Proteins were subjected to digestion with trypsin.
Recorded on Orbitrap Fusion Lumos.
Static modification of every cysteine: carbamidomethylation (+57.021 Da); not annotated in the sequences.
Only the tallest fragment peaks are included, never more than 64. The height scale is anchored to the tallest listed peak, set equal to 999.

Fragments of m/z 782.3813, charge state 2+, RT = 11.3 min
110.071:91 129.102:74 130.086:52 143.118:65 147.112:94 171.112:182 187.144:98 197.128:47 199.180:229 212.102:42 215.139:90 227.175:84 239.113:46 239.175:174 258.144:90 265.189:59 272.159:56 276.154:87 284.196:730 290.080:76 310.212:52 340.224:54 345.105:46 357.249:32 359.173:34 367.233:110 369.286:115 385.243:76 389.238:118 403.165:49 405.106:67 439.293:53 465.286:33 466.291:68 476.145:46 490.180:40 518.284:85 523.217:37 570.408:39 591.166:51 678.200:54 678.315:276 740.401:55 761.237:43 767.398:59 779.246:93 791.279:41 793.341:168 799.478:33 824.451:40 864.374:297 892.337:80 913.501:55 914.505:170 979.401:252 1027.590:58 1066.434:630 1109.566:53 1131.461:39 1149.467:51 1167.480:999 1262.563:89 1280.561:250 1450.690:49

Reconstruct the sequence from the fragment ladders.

Taking the precursor at m/z 782.3813 with its charge of 2+, we get a neutral mass of 1562.748 Da.

y ladder, starting at 19.018 for water plus a proton, read from the C-terminus:
y1 147.112: +128.094 = K
y2 276.154: +129.042 = E
y3 389.238: +113.084 = L/I
y4 518.284: +129.046 = E
y5 678.315: +160.031 = C(+57.02)
y6 793.341: +115.026 = D
y7 864.374: +71.033 = A
y8 979.401: +115.027 = D
y9 1066.434: +87.033 = S
y10 1167.480: +101.046 = T
y11 1280.561: +113.081 = L/I
MH+ exceeds the last y ion by 283.19, corresponding to an open gap

For the b series, read from the N-terminus and start from a proton (1.007):
b2 171.112: +170.105 = possibly A + V, or G + L/I (order not shown)
b3 284.196: +113.084 = L/I

So far the sequence reads (170.105 Da)LLTSDADCELEK, with masses in place of the unread parts. L stands for leucine or isoleucine, which have the same mass.

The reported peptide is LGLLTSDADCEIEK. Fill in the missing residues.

Gap 170.105 -> LG (170.106)
The whole peptide comes to 1562.750 Da, against 1562.748 measured.

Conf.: 99%
Fragment assignments: y10 = 1167.48, b3 = 284.20, y9 = 1066.43, y7 = 864.37, y5 = 678.32, y8 = 979.40, y11 = 1280.56, internal LL-28 = 199.18, b2 = 171.11, y6 = 793.34, y3 = 389.24, internal LT-28 = 187.14, y1 = 147.11, internal LT = 215.14, y2-18 = 258.14, y11-18 = 1262.56, y2 = 276.15, y4 = 518.28, internal LL = 227.18, internal GLLT = 385.24, internal CE = 290.08, y1-18 = 129.10, internal DCE = 405.11, a2 = 143.12, y1-17 = 130.09, y10-18 = 1149.47, internal CEI = 403.17, internal LT-18 = 197.13, internal ADCE = 476.15